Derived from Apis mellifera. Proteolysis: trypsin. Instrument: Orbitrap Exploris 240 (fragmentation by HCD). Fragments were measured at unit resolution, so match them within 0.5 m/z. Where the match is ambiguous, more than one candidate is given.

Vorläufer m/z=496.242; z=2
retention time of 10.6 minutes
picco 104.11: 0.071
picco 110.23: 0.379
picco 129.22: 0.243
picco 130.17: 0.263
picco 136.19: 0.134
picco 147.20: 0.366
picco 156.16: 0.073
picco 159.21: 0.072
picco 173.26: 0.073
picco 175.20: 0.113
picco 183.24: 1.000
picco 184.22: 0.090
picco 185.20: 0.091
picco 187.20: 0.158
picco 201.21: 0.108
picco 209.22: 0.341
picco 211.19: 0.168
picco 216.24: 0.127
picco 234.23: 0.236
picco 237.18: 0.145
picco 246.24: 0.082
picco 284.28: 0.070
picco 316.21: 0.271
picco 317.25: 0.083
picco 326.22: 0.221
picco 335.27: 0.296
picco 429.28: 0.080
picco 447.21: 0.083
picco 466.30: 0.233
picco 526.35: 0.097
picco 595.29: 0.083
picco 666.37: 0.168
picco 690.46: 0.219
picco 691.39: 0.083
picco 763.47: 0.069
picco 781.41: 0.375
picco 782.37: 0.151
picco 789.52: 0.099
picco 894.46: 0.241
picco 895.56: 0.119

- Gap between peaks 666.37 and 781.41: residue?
  They sit 115.04 apart, and that matches aspartate (D) (residue mass 115.03).

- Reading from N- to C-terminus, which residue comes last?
  Lysine, K.

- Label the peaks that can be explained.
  [(147.20, "y1 +K"), (234.23, "y2 +S"), (335.27, "y3 +T"), (466.30, "y4 +M"), (595.29, "y5 +E"), (666.37, "y6 +A"), (781.41, "y7 +D"), (894.46, "y8 +L"), (211.19, "b2 +PL"), (326.22, "b3 +D"), (526.35, "b5 +AE"), (129.22, "y1-H2O"), (130.17, "y1-NH3"), (216.24, "y2-H2O"), (763.47, "y7-H2O"), (183.24, "a2"), (104.11, "imm(M)"), (782.37, "y7+i"), (895.56, "y8+i")]

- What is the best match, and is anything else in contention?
  PLDAEMTSK (99%)